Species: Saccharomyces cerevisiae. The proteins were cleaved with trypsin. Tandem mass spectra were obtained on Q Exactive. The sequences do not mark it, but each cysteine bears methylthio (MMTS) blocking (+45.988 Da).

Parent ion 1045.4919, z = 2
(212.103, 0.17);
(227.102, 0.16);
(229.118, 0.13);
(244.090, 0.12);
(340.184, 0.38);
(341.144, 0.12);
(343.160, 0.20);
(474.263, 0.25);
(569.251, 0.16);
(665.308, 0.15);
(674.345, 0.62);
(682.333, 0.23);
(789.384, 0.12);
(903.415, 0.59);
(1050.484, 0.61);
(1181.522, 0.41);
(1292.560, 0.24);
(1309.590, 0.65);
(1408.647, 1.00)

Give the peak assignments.
212.103 = internal NP, 227.102 = internal PE, 229.118 = b(2), 244.090 = internal EN, 340.184 = internal PEI, 341.144 = internal ENP, 343.160 = b(3), 474.263 = y(4), 569.251 = b(5), 665.308 = b(6)-NH3, 674.345 = y(6), 682.333 = b(6), 903.415 = y(9), 1050.484 = y(10), 1181.522 = y(11), 1292.560 = y(12)-NH3, 1309.590 = y(12), 1408.647 = y(13)

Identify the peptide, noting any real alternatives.
VENPEIVQMFGGN[Deamidated]AEGLER
ID confidence: very high, 98%
Alternative assignments: none found